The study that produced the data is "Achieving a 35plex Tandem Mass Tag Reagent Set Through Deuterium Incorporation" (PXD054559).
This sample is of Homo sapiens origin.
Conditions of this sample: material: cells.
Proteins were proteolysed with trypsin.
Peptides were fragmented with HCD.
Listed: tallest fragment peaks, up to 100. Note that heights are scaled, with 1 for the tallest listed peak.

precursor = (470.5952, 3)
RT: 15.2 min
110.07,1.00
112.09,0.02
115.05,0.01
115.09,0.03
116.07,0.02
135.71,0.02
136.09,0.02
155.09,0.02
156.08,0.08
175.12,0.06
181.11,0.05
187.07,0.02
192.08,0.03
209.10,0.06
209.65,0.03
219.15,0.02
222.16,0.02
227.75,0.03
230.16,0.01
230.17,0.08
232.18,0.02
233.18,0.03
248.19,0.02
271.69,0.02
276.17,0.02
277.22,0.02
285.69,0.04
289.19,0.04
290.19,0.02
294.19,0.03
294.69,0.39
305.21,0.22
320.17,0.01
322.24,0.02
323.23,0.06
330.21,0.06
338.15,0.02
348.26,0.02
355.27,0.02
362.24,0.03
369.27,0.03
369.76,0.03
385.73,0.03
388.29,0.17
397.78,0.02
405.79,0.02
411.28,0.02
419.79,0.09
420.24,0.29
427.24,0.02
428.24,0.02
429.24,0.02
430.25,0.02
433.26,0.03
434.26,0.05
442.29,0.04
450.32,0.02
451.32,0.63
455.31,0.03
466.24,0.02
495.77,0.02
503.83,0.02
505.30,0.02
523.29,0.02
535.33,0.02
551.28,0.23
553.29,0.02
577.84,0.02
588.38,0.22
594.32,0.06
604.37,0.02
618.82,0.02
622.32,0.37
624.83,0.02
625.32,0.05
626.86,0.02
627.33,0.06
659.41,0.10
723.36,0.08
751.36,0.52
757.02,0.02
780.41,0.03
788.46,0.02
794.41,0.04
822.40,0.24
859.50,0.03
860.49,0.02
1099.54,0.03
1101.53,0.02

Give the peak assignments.
immonium H at 110.07; y1 at 451.32; b4 at 751.36; y2(2+) at 294.69; b3 at 622.32; b1 at 420.24; b5 at 822.40; b2 at 551.28; y2 at 588.38; intact tag at 305.21; y3 at 659.41; a4 at 723.36; int(AH) at 209.10; a3 at 594.32; y3(2+) at 330.21; int(AH-CO) at 181.11; a5 at 794.41; y4-H2O(2+) at 385.73; y5 at 859.50; y4 at 788.46; y5(2+) at 430.25; a2 at 523.29; int(EAH) at 338.15; y6(2+) at 495.77

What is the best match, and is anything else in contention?
(tmtpro)-DMAEAHK(tmtpro)
Est. probability: 0.99

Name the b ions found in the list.
b1, b2, b3, b4 and b5.

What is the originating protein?
26S proteasome non-ATPase regulatory subunit 9 (PSMD9, O00233), residues 111 to 117.

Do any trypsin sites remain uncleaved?
No site was missed.